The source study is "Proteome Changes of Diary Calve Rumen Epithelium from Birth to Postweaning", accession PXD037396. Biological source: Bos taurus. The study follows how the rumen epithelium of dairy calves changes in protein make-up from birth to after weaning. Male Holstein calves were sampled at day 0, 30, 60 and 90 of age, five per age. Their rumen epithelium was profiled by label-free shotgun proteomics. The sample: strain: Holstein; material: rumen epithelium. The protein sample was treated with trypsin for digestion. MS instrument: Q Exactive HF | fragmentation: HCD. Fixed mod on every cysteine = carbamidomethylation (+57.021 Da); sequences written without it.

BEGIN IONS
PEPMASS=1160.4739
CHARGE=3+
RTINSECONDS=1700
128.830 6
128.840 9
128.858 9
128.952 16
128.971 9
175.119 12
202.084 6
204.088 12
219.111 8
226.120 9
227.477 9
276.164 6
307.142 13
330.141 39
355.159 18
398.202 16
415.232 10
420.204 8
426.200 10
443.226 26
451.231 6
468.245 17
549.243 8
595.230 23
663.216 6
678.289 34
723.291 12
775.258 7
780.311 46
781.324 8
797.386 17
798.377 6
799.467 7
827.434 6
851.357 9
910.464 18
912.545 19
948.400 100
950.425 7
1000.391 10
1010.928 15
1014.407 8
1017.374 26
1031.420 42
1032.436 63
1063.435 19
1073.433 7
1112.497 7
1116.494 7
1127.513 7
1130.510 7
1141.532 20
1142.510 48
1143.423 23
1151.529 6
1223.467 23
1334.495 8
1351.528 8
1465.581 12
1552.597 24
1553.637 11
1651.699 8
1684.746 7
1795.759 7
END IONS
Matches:
#1 SGGQLPEQIGCGCDPQGSVSNQCDPAGQCQCK	0.99
PTMs: only the fixed ones
Intensity explained: 46%
Cleavages seen: 18 of 31
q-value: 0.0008
From protein: Basement membrane-specific heparan sulfate proteoglycan core protein (HSPG2, A0AAA9TDR0)
Taxon: Bos taurus
Order taken from the database: S1-G3, P6-Q8, G10-C11, G12-D14, P15-V19, C29-Q30, C31-K32
Matched peaks:
  202.08 b(3)
  226.12 int. PQ
  307.14 y(2)
  330.14 b(4)
  415.23 a(5)
  426.20 b(5)-17
  443.23 b(5)
  468.25 int. QLPE
  595.23 y(4)
  723.29 y(5)
  780.31 y(6)
  797.39 b(8)
  851.36 y(7)
  910.46 b(9)
  948.40 y(8)
  1010.93 y(18)^2+
  1063.44 y(9)
  1127.51 b(11)
  1223.47 y(10)
  1334.50 y(11)-17
  1351.53 y(11)
  1465.58 y(12)
  1552.60 y(13)